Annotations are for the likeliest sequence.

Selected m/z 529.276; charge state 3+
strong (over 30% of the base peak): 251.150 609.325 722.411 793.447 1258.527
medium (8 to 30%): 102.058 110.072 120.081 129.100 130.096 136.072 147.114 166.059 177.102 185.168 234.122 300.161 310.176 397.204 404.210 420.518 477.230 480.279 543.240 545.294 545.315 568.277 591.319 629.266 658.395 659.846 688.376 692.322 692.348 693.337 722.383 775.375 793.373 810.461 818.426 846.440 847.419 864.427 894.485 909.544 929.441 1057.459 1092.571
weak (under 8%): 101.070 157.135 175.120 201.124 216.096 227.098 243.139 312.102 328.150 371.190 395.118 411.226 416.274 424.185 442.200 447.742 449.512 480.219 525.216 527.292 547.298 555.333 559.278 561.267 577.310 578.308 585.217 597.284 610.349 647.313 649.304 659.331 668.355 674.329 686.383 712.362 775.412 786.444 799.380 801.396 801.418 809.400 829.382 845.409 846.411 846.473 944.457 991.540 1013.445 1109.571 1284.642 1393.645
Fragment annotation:
110.072	immonium H
147.114	y1
251.150	b2
310.176	y2
328.150	internal PET
371.190	internal ALEG
447.742	y8 2+
480.279	y4
543.240	internal PETNT
591.319	y5-H2O
609.325	y5
659.331	y12-H2O 2+
668.355	y12 2+
674.329	b6-H2O
692.348	b6
722.411	y6
775.375	b7-H2O
793.373	b7
793.447	y7
846.411	b8-H2O
864.427	b8
894.485	y8
1092.571	y10-NH3
1109.571	y10
Proposed sequence: IHPETNTALEGLYK
Assignment confidence: 99%
Modified residues: none
Elemental formula: C71H112N18O23
Calculated mass: 1584.8148 Da
Intensity explained: 39%
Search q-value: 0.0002
Measured neutral mass: 1584.806 Da
Order not fixed by the main ion series: I1-H2, P3-E4, T5-N6, G11-L12

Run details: Peptides were generated by digestion with trypsin. Spectra from Orbitrap Fusion.